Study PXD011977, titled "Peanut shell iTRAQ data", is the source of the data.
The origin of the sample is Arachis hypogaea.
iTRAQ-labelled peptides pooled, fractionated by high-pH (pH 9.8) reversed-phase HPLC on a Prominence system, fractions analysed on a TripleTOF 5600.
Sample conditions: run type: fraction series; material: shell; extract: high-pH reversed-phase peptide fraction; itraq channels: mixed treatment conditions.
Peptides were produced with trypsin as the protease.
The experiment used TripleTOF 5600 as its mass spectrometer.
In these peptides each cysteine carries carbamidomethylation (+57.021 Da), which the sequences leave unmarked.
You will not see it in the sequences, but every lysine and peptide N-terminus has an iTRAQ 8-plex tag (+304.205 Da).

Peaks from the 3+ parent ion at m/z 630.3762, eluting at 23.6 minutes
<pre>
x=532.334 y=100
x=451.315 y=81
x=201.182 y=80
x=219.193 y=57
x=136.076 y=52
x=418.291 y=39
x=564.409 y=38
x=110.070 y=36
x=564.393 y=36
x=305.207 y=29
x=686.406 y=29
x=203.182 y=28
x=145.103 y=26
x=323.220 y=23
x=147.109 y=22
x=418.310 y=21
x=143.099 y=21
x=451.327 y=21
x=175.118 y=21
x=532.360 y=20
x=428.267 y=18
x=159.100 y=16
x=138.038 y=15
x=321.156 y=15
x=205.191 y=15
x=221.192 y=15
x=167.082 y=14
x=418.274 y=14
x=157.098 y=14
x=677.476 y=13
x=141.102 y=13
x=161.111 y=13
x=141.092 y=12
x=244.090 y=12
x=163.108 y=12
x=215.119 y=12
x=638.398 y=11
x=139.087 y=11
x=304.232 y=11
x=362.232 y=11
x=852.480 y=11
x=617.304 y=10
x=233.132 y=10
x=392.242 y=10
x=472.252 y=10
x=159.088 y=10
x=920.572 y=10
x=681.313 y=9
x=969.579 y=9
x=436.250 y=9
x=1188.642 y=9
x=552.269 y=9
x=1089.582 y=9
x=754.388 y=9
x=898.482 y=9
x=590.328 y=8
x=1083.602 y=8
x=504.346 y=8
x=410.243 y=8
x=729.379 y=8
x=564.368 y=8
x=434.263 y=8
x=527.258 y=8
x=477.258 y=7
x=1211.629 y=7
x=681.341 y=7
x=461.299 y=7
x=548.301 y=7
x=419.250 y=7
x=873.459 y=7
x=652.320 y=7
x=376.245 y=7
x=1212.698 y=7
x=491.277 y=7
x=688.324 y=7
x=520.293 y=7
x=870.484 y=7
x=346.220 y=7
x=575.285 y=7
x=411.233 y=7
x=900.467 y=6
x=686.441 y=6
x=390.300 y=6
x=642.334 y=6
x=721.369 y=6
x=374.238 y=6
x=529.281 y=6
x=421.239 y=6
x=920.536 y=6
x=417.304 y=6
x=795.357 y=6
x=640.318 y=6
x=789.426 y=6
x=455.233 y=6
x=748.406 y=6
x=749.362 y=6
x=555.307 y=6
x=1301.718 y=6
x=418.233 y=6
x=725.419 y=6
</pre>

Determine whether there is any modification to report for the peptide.
No, nothing to report.

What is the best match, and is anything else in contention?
{"INPGPSVNEILK": "99%"}

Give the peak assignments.
451.315: y1+; 564.409: y2+; 677.476: y3+; 920.572: y5+; 418.291: b1+; 532.334: b2+; 686.406: b4+; 870.484: b6+; 969.579: b7+; 1083.602: b8+; 852.480: b6-H2O+; 390.300: a1+; 504.346: a2+; 552.269: internal PGPSVN; 305.207: whole tag

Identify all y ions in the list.
y1, y2, y3 and y5.

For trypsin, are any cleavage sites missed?
The peptide contains none.

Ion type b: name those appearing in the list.
b1, b2, b4, b6, b7 and b8.

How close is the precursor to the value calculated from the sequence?
We calculate m/z 630.3821, so the error is -9.3 ppm.